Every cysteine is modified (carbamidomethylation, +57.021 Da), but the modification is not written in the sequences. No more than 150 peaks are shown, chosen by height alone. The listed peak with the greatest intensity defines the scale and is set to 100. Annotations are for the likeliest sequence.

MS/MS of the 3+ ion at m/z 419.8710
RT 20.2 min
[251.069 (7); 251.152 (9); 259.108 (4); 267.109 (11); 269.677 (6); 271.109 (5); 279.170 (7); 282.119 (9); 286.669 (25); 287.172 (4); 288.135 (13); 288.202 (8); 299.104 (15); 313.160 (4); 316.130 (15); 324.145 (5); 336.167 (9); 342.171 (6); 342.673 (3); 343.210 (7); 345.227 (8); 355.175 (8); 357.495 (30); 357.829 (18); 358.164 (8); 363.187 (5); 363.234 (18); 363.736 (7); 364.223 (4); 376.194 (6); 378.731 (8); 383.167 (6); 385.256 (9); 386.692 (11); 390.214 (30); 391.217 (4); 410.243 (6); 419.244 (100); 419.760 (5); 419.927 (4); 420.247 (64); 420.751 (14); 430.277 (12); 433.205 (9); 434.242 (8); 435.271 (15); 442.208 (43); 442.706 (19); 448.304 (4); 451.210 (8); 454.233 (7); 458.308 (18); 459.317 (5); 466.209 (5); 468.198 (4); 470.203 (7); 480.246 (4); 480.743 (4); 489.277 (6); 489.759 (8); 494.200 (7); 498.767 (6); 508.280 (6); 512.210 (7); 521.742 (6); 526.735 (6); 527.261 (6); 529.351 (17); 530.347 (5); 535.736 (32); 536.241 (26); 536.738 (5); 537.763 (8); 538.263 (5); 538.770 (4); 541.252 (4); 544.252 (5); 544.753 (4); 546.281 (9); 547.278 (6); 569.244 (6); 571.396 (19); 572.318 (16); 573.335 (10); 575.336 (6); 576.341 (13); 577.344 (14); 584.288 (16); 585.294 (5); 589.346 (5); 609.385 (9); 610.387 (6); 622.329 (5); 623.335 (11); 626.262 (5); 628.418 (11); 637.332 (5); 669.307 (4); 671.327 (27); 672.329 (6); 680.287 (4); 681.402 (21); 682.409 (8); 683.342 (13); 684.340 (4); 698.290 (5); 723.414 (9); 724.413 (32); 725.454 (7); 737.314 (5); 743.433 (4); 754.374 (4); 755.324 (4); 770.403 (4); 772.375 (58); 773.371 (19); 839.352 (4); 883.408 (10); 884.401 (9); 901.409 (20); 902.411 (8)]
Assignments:
390.214 y3
671.327 y6
336.167 y6²⁺
772.375 y7
386.692 y7²⁺
901.409 y8
451.210 y8²⁺
544.252 y9²⁺
883.408 y8-H2O
442.208 y8-H2O²⁺
535.736 y9-NH3²⁺
282.119 SGH internal
383.167 TSGH internal
468.198 SGHW internal
391.217 y3 isotope
442.706 y8-H2O²⁺ isotope
536.241 y9-NH3²⁺ isotope
536.738 y9-NH3²⁺ 2nd isotope
544.753 y9²⁺ isotope
672.329 y6 isotope
773.371 y7 isotope
902.411 y8 isotope
Proposed peptide: GLWETSGHWGK, probability 99%
Error: -2.1 ppm; Measured neutral mass: 1256.591 Da

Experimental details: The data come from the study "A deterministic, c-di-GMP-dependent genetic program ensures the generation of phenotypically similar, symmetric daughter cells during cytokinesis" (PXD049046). Organism of origin: Myxococcus xanthus. Conditions of this sample: material: cells; treatment: biotin 100 µM and cephalexin 35 µg/ml; time: 4 h; medium: 1% CTT liquid medium; extract: streptavidin enrichment of biotinylated proteins, on-bead tryptic digest. The sample was digested using trypsin. Peptides were fragmented with HCD and the spectra were recorded on Orbitrap Exploris 480.